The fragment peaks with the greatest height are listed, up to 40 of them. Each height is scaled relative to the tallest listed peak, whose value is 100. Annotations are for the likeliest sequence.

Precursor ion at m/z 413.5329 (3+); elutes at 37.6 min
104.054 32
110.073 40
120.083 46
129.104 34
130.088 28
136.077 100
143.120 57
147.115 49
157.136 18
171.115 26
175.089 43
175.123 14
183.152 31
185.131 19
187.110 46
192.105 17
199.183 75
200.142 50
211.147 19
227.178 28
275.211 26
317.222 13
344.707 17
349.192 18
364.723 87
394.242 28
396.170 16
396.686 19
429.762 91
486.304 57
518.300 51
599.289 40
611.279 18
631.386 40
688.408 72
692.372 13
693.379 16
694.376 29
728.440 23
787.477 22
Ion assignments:
H immonium: 110.073
F immonium: 120.083
Y immonium: 136.077
Sequence: YTTNFNHWR
Probability correct: 0.60
Other candidates: none in contention

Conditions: Recorded for this sample: material: bacterial cells; medium: meat simulation medium; time: exponential growth phase. Enzyme used for proteolysis: trypsin. Fragmentation by HCD; spectra measured on Q Exactive HF-X.